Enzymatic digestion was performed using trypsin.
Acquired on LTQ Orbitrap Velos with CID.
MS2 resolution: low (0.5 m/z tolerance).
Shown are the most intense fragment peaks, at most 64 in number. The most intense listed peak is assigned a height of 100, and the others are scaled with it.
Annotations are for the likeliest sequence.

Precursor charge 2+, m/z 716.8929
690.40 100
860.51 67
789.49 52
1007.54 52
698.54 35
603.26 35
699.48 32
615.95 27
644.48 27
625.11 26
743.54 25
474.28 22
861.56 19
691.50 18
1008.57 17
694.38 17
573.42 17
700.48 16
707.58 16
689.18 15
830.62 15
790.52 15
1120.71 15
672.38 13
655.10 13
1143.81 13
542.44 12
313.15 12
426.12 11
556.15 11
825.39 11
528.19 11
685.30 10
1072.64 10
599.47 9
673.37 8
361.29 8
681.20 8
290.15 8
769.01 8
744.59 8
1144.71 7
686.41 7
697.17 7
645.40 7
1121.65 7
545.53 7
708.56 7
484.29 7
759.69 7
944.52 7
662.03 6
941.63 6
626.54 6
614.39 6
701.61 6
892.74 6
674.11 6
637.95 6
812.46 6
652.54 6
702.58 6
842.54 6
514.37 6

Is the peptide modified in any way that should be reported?
Negative.

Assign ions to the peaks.
290.15  y2
361.29  y3
474.28  y4
603.26  y5
690.40  y6
789.49  y7
860.51  y8
1007.54  y9
1120.71  y10
625.11  y11 2+
313.15  b3
573.42  b5
644.48  b6
743.54  b7
830.62  b8
1072.64  b10
1143.81  b11
672.38  y6-H2O
842.54  y8-H2O
626.54  b6-H2O
812.46  b8-H2O
941.63  b9-H2O
545.53  a5
645.40  b6 iso1
691.50  y6 iso1
744.59  b7 iso1
790.52  y7 iso1
861.56  y8 iso1
1008.57  y9 iso1
1121.65  y10 iso1
1144.71  b11 iso1

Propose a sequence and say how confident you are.
1) LAQLFAVSELADR (confident, 99%)

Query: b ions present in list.
b3, b5, b6, b7, b8, b10 and b11.